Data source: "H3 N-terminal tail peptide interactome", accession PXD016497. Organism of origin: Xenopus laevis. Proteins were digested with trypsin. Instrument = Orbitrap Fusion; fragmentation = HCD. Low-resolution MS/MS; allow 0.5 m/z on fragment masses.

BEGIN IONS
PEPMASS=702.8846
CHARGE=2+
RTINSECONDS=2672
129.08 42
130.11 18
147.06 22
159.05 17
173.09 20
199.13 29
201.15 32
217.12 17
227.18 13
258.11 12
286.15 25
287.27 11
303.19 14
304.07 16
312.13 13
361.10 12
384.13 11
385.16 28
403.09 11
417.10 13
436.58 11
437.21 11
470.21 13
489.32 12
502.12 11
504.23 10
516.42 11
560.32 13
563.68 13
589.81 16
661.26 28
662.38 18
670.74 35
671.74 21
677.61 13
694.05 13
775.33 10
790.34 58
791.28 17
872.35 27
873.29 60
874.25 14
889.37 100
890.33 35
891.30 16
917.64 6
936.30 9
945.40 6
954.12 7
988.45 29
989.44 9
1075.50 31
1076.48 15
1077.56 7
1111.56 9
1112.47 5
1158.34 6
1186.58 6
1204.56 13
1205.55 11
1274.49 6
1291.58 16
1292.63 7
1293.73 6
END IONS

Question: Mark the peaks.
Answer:
147.06,y1
361.10,y3
489.32,y4
560.32,y5
661.26,y6
790.34,y7
889.37,y8
988.45,y9
1075.50,y10
1204.56,y11
1291.58,y12
201.15,b2
417.10,b4
129.08,y1-H2O
872.35,y8-NH3
1186.58,y11-H2O
1274.49,y12-NH3
312.13,b3-H2O
173.09,a2
694.05,p-H2O²⁺
791.28,y7+i
890.33,y8+i
989.44,y9+i
1076.48,y10+i
1205.55,y11+i
1292.63,y12+i

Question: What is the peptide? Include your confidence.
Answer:
1. ISESVVETAQTIK (99%)

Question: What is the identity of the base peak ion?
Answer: At m/z 889.37 the ion is y8, which denotes the last 8 residues (VETAQTIK), charge 1+.

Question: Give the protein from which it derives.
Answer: Synapse-associated protein 1 (syap1.S, Q7ZYD8), residues 85 to 97 (not unique: other genes encoding it, 1).